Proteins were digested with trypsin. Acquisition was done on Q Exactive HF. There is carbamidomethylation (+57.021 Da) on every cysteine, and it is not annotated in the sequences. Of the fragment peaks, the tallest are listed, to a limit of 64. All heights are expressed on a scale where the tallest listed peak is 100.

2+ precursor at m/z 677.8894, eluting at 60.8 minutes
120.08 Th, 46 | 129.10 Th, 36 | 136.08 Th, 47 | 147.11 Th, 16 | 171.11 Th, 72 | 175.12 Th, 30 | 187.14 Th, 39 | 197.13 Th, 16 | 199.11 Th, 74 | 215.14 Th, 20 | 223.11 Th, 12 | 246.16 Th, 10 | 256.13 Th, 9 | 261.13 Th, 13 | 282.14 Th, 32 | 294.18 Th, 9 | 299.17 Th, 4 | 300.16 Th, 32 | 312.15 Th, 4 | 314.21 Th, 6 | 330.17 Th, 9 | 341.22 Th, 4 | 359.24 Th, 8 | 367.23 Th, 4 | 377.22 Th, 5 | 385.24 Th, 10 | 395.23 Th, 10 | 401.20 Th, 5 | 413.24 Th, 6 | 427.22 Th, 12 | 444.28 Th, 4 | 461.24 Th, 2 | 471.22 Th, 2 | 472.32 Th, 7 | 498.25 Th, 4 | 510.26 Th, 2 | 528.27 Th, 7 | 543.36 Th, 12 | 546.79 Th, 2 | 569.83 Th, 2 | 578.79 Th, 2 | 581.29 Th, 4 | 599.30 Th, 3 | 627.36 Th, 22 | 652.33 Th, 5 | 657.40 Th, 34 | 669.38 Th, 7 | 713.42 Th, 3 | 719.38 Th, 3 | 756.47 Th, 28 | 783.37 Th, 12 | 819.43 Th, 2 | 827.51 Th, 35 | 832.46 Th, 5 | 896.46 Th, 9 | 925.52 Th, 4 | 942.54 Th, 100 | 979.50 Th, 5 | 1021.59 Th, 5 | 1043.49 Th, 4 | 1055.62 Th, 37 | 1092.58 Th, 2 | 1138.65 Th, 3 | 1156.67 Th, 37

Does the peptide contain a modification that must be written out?
Negative.

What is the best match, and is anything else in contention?
TPTIDAVNALLAR, 99%

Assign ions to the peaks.
y1 = 175.12; y2 = 246.16; y3 = 359.24; y4 = 472.32; y5 = 543.36; y6 = 657.40; y7 = 756.47; y8 = 827.51; y9 = 942.54; y10 = 1055.62; y11 = 1156.67; y12++ = 627.36; b2 = 199.11; b3 = 300.16; b4 = 413.24; b5 = 528.27; b6 = 599.30; y9-NH3 = 925.52; y11-H2O = 1138.65; y11-H2O++ = 569.83; b3-H2O = 282.14; b4-H2O = 395.23; b5-H2O = 510.26; b6-H2O = 581.29; a2 = 171.11; a4 = 385.24; parent-NH3++ = 669.38; int TI-CO = 187.14; int TI-H2O = 197.13; int TI = 215.14; int NAL = 299.17; int TID-H2O = 312.15; int TID = 330.17; int TIDA = 401.20; int PTID = 427.22; int PTIDA = 498.25

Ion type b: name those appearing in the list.
b2, b3, b4, b5 and b6.

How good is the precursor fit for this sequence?
Taking 677.8881 as the calculated m/z, the error equals +1.9 ppm.

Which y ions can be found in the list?
y1, y2, y3, y4, y5, y6, y7, y8, y9, y10, y11 and y12.